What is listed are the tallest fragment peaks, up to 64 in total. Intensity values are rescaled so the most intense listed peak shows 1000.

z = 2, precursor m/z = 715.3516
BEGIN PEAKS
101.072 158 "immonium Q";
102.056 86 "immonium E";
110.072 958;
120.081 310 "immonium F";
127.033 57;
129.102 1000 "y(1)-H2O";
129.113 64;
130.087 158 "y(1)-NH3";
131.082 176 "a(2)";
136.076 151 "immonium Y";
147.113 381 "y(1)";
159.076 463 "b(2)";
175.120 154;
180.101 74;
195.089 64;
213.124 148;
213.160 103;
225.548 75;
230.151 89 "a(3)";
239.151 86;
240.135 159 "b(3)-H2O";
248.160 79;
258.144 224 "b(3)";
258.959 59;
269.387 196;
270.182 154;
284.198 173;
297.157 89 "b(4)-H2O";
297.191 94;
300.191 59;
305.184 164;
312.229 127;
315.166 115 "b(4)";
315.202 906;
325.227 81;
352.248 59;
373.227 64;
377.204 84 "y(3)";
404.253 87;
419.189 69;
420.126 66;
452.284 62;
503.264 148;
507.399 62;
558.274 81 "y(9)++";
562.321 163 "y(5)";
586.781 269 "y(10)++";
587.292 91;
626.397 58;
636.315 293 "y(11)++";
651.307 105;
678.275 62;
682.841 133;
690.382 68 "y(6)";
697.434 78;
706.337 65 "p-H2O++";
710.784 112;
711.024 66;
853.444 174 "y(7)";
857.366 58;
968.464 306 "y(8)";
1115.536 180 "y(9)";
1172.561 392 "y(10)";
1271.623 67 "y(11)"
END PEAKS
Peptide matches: {"SAVGFDYQGKTEK": "almost certain, 98%"}
Theoretical neutral mass: 1428.6885 Da; Precursor error: +0.1 ppm; Bond coverage: 9 of 12; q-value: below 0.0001; Taxon: Homo sapiens

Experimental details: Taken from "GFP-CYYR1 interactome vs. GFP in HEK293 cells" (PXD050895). Organism of origin: Homo sapiens. Sample conditions: strain: HEK293; material: cell lysate; extract: GFP-Trap affinity pull-down. Protein digestion was performed with trypsin. Acquired on Q Exactive HF-X with HCD.